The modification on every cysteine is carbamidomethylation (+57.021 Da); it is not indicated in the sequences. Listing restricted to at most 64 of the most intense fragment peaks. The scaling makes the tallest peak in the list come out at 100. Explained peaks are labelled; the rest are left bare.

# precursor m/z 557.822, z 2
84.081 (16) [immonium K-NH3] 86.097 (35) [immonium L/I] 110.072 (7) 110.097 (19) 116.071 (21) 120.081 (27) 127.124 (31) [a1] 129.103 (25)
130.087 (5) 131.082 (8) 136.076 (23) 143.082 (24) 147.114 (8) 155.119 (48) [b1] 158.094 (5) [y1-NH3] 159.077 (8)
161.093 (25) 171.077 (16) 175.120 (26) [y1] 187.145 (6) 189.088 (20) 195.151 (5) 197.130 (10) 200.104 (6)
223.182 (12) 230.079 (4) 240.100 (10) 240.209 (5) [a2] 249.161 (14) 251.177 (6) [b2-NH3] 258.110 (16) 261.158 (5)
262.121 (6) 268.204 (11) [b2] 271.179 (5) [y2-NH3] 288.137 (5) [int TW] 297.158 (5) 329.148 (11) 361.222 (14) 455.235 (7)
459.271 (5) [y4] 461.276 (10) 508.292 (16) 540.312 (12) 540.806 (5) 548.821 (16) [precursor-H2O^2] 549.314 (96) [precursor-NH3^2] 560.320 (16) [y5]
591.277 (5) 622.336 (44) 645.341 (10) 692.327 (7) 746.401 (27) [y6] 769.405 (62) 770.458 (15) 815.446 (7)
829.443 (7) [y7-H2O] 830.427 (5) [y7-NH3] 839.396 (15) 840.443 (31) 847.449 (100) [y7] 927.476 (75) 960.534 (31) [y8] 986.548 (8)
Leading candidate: (+26.02)-KLTWTNGLR
Chance of being right: 85%
Other candidates: nothing close
Modifications: an acetaldehyde adduct on the N-terminus
Explained intensity: 42%
Bond coverage: 6 of 8
Neutral mass: 1113.629 Da

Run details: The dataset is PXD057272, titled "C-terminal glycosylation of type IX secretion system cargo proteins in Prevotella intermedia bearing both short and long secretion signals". Taxonomy: Prevotella intermedia ATCC 25611 = DSM 20706. Peptides were produced with trypsin as the protease. Spectra from Orbitrap Fusion Lumos.